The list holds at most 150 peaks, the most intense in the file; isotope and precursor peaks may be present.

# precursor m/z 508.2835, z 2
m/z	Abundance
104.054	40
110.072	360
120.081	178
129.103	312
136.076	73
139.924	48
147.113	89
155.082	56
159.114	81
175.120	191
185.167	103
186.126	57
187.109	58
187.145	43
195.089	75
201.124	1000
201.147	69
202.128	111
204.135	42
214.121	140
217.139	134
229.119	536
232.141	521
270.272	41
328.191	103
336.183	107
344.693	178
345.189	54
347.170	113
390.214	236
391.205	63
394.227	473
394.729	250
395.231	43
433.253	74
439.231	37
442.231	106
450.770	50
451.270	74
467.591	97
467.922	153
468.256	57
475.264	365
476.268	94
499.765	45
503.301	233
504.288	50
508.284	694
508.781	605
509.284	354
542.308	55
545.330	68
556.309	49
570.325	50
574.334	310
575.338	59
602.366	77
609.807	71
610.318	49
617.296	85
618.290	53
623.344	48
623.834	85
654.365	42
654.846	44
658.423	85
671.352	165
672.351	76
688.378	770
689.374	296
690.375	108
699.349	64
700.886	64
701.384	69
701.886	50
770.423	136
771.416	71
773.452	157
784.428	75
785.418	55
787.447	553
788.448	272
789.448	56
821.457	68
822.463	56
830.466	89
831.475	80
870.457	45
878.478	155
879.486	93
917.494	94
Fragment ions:
175.120: y1 +R
232.141: y2 +G
347.170: y3 +D
475.264: y4 +K
574.334: y5 +V
688.378: y6 +N
344.693: y6++
787.447: y7 +V
394.227: y7++
450.770: y8++ +I
229.119: b2 +DI
328.191: b3 +V
442.231: b4 +N
784.428: b7 +VKD
671.352: y6-NH3
336.183: y6-NH3++
770.423: y7-NH3
201.124: a2
499.765: precursor-NH3++
508.284: precursor++
186.126: VN-CO internal
214.121: VN internal
202.128: a2 isotope
394.729: y7++ isotope
395.231: y7++ 2nd isotope
476.268: y4 isotope
508.781: precursor++ isotope
509.284: precursor++ 2nd isotope
575.338: y5 isotope
672.351: y6-NH3 isotope
788.448: y7 isotope
789.448: y7 2nd isotope
Call: DIVNVKDGR (confident)
Molecular formula: C42H74N14O15; Explained intensity: 61%; Observed mass: 1014.552 Da

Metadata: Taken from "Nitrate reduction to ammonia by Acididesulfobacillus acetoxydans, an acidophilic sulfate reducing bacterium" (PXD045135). Origin (species): Acididesulfobacillus acetoxydans. Sample conditions: strain: DSM 29876; material: cells; medium: anoxic basal medium with glycerol and yeast extract; time: mid-exponential phase; treatment: sulfate as electron acceptor (20 mM sulfate). The sample was digested using trypsin. Fragmentation was carried out by HCD, with Orbitrap Exploris 480 as the instrument.